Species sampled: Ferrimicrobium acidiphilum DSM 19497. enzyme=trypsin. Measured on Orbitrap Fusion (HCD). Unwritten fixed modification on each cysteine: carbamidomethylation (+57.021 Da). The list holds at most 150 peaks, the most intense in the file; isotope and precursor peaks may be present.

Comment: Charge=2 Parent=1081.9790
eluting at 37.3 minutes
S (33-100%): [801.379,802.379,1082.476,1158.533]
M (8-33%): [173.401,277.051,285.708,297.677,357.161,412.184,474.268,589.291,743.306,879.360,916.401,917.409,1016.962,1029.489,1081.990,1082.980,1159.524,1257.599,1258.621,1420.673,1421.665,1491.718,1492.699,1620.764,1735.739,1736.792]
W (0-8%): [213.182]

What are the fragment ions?
357.161 b4
412.184 int PGAAD
474.268 y4
589.291 y5
743.306 b8
801.379 y7
802.379 y7 M+1
916.401 y8
917.409 y8 M+1
1029.489 y9
1081.990 parent(2+)
1158.533 y10
1257.599 y11
1420.673 y12
1421.665 y12 M+1
1491.718 y13
1620.764 y14

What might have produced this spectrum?
MPGAADEAYVEIDPDN(deam)GEIR, probability 0.99

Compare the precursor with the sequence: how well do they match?
m/z (calc) = 1081.9810; error = -1.8 ppm.